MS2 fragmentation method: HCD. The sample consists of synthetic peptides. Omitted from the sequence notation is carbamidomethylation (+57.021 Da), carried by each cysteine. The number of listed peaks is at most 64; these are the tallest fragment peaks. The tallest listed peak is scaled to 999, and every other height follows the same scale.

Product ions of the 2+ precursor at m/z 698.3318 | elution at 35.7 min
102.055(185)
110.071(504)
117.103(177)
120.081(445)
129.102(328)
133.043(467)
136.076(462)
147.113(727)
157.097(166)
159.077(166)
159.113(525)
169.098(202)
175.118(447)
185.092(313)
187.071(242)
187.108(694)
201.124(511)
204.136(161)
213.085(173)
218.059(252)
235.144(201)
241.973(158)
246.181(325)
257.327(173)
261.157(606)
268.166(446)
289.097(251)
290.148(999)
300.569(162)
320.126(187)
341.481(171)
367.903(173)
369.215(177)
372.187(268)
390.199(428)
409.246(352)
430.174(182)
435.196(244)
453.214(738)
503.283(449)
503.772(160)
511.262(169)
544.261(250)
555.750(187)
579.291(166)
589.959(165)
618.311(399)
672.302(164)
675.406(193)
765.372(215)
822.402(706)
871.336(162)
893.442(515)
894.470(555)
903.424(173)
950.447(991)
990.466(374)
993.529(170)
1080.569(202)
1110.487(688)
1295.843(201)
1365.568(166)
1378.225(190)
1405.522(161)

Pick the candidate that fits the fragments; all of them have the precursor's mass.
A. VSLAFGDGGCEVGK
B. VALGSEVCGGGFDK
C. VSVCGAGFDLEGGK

VSVCGAGFDLEGGK, option C. A count of matched b and y ions gives 3 for A, 1 for B and 12 for C.

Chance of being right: 99%
Assignments:
y1: 147.113
y2: 204.136
y3: 261.157
y4: 390.199
y5: 503.283
y6: 618.311
y7: 765.372
y8: 822.402
y9: 893.442
y11: 1110.487
y11^2: 555.750
b2: 187.108
y1-H2O: 129.102
y4-H2O: 372.187
b2-H2O: 169.098
b3-H2O: 268.166
a2: 159.113
internal EG-CO: 159.077
internal EG: 187.071
internal CG: 218.059
internal CGA: 289.097
internal GFD: 320.126
imm E: 102.055
imm F: 120.081
imm C(cam): 133.043